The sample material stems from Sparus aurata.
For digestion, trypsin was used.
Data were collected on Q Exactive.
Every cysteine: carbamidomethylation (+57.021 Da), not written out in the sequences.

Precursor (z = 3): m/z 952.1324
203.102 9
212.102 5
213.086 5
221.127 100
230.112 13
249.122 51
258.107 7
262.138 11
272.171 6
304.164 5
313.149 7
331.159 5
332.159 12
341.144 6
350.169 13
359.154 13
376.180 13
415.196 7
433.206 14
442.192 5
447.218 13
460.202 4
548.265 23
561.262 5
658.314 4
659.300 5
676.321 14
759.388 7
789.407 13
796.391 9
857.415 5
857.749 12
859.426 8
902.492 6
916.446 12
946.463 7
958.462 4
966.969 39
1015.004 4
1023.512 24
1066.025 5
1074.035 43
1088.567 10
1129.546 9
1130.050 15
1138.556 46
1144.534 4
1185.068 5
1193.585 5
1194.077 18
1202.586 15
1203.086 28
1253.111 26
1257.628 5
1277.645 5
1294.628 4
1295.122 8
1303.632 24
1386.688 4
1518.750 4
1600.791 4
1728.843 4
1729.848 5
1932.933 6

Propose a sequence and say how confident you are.
TFTTQETITNAESARDWLLQTANDK (secure, 99%)

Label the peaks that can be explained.
262.138 [y2 +DK], 376.180 [y3 +N], 447.218 [y4 +A], 548.265 [y5 +T], 676.321 [y6 +Q], 789.407 [y7 +L], 902.492 [y8 +L], 1088.567 [y9 +W], 759.388 [y13^2], 859.426 [y15^2 +AE], 916.446 [y16^2 +N], 1932.933 [y17 +T], 966.969 [y17^2], 1074.035 [y19^2 +TI], 1138.556 [y20^2 +E], 1202.586 [y21^2 +Q], 1253.111 [y22^2 +T], 1303.632 [y23^2 +T], 249.122 [b2 +TF], 350.169 [b3 +T], 359.154 [y3-17], 658.314 [y6-18], 659.300 [y6-17], 958.462 [y17-17^2], 1015.004 [y18-17^2], 1129.546 [y20-18^2], 1130.050 [y20-17^2], 1193.585 [y21-18^2], 1194.077 [y21-17^2], 1294.628 [y23-18^2], 1295.122 [y23-17^2], 332.159 [b3-18], 433.206 [b4-18], 561.262 [b5-18], 221.127 [a2], 203.102 [internal-TT], 212.102 [internal-TQ-18], 230.112 [internal-TQ], 258.107 [internal-QE], 313.149 [internal-TTQ-18], 331.159 [internal-TTQ], 415.196 [internal-DWL], 460.202 [internal-TTQE], 1203.086 [y21^2 isotope]